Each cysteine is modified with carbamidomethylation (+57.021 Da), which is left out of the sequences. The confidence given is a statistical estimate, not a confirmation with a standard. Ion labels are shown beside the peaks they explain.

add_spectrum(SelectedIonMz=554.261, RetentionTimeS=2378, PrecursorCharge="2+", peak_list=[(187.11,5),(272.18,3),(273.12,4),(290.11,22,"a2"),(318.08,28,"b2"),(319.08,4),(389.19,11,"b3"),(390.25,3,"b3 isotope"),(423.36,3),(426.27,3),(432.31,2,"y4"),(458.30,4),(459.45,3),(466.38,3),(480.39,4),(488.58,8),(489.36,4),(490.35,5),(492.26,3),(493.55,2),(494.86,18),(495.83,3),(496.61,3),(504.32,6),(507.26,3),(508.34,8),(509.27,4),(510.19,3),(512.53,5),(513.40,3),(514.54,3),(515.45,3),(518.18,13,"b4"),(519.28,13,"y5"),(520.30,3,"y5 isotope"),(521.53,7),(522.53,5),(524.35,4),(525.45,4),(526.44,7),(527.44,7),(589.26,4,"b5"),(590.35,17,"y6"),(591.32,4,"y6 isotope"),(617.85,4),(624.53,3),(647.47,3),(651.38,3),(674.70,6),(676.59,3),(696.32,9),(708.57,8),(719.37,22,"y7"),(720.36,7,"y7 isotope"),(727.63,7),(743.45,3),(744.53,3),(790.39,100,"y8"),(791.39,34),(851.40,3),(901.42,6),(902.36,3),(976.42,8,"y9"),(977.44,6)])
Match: MWAEASDAVK, probability 99%
Molecular formula: C48H74N12O16S
Calculated monoisotopic mass: 1106.5066 Da
Intensity explained: 50%
Backbone bonds with an ion: 6 of 9
Taxon: Trypanosoma cruzi

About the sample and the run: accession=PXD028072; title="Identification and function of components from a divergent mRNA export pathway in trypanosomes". The sample derives from Trypanosoma cruzi Dm28c. Conditions of this sample: strain: Dm28c; genotype: wild type. Cleaved with trypsin. Instrument: LTQ Orbitrap XL ETD. Fragment tolerance: 0.5 m/z.